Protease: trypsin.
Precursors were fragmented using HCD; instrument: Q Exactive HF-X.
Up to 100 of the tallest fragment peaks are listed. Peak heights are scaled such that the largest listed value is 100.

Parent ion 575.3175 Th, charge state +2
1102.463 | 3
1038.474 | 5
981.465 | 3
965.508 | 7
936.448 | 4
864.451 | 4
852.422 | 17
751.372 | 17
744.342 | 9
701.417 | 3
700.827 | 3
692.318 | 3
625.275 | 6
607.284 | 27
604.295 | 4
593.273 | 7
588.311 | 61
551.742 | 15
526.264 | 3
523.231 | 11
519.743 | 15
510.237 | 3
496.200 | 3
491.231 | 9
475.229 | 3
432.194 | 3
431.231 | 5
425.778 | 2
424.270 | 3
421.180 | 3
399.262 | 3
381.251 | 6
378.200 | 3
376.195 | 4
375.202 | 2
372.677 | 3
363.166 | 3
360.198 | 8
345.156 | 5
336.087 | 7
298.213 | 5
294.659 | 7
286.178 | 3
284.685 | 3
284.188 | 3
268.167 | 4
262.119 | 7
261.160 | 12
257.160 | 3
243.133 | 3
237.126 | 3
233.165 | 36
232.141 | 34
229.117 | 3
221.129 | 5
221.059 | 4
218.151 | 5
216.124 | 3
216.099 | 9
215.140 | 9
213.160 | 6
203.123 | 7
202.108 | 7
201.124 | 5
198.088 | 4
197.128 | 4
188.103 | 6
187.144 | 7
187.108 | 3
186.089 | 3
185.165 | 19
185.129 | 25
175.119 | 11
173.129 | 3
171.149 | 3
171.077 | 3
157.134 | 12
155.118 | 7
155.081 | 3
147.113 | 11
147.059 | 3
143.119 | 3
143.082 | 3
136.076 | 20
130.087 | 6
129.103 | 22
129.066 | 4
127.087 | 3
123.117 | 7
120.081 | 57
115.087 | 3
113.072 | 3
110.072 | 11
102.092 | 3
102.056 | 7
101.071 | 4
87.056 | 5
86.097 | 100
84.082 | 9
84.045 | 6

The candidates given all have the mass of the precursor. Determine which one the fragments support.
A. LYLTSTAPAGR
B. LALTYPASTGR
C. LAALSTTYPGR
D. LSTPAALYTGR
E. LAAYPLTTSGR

Answer: B, LALTYPASTGR. Looking at matched b and y ions, we get 2 for A, 11 for B, 4 for C, 3 for D and 4 for E.

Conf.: 99%
Peaks accounted for: 86.097 -> immonium L/I; 136.076 -> immonium Y; 157.134 -> a2; 175.119 -> y1; 185.129 -> b2; 232.141 -> y2; 237.126 -> y5-H2O^2+; 268.167 -> internal ALT-H2O; 286.178 -> internal ALT; 294.659 -> y6^2+; 298.213 -> b3; 376.195 -> y7^2+; 378.200 -> internal LTY; 381.251 -> b4-H2O; 399.262 -> b4; 588.311 -> y6; 751.372 -> y7; 852.422 -> y8; 965.508 -> y9